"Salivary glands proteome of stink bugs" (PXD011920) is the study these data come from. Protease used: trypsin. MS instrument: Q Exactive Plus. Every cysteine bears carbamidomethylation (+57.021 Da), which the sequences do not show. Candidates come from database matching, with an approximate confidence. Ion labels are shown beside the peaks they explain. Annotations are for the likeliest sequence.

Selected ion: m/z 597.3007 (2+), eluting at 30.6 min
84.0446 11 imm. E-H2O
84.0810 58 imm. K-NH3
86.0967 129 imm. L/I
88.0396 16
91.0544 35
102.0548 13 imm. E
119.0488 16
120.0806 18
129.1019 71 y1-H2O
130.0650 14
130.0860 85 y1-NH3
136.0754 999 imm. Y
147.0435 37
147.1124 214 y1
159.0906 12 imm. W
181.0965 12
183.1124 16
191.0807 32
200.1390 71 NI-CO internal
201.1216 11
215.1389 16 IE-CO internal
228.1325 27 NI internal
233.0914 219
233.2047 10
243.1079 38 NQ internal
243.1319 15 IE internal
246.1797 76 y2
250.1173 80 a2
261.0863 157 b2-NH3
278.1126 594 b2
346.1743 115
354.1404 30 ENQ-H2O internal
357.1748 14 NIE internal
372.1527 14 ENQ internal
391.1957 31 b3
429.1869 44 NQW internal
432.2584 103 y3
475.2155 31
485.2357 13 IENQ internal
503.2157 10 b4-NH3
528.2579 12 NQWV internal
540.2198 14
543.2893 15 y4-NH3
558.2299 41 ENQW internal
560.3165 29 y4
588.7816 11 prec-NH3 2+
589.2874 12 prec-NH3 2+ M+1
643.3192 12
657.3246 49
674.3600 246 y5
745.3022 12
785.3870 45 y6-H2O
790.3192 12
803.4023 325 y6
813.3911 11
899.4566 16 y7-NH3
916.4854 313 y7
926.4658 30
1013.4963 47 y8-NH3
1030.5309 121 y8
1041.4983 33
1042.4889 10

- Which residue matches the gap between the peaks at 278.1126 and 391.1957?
  Between the peaks lies a gap of 113.0831, matching leucine or isoleucine (L/I), for which the residue mass is 113.0841.

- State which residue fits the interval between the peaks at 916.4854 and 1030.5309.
  Spacing 114.0455 -> asparagine (N), residue mass 114.0429.

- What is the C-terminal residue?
  Lysine, symbol K.

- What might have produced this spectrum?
  1. YNIENQWVK	very strong, 99%